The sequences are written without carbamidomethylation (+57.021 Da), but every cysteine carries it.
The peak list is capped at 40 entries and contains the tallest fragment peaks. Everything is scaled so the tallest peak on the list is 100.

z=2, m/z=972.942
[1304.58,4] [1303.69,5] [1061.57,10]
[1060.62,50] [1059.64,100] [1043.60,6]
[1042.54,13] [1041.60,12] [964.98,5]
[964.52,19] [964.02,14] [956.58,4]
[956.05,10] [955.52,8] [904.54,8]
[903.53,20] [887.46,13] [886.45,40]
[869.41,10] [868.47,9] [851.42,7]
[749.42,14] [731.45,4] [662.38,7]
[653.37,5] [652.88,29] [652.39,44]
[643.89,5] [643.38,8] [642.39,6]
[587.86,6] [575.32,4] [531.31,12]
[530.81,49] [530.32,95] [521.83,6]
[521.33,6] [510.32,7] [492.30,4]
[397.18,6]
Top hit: GGGGANLDEDGPRSSAGAGSGR - 0.90
Formula: C74H121N29O33; Calculated monoisotopic mass: 1943.8682 Da; Intensity explained: 70%; Bond coverage: 6 of 21; Protein match: Single-stranded DNA-binding protein (BAE27_01465, A0A1E7YQP3); Location: 111-132; Neutral mass: 1943.869 Da
Annotated peaks:
- 397.18: b6-NH3
- 510.32: b7-NH3
- 530.32: y12²⁺
- 575.32: y7
- 587.86: y13²⁺
- 642.39: b8
- 643.38: y14-H2O²⁺
- 652.39: y14²⁺
- 662.38: y8
- 731.45: y9-H2O
- 749.42: y9
- 868.47: b10-H2O
- 869.41: b10-NH3
- 886.45: b10
- 887.46: b10 M+1
- 964.02: prec-H2O²⁺
- 1041.60: y12-H2O
- 1042.54: y12-NH3
- 1043.60: y12-NH3 M+1
- 1059.64: y12
- 1060.62: y12 M+1
- 1303.69: y14
- 1304.58: y14 M+1

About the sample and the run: This one is from Acidithiobacillus caldus. The sample: material: planktonic cells. Cleaved with trypsin. Which instrument? LTQ Orbitrap Elite. Low-resolution MS/MS; allow 0.5 m/z on fragment masses.